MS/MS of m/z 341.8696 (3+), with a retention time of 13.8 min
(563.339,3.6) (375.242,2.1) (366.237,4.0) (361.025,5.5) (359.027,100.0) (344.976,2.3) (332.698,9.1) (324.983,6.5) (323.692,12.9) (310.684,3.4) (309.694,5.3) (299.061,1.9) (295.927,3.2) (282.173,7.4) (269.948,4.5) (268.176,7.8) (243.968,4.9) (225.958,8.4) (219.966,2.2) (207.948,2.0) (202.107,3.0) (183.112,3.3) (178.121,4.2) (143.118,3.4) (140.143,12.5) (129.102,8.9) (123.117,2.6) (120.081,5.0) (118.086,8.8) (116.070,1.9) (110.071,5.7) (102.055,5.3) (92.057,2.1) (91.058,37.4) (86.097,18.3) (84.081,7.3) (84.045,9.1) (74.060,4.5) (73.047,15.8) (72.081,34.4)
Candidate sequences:
1. GRVLHTLEV (85%)
Formula: C45H78N14O13
Bond coverage: 3 of 8
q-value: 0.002
From protein: Mediator of RNA polymerase II transcription subunit 12 (MED12, Q93074)
Species: Homo sapiens
Explained peaks: 72.08 -> imm V; 74.06 -> imm T; 84.05 -> imm E-H2O; 86.10 -> imm L/I; 102.06 -> imm E; 110.07 -> imm H; 118.09 -> y1; 282.17 -> b5(2+); 323.69 -> b6-H2O(2+); 332.70 -> b6(2+); 563.34 -> b5

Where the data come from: Sample species: Homo sapiens. Sample conditions: material: kidney tumour tissue; clinical group: renal cell carcinoma; extract: HLA class I immunopeptides (W6/32 immunoprecipitation); fraction: 2. The analysis was done without digesting the sample with a protease. The mass spectrometer used for acquisition was Q Exactive HF.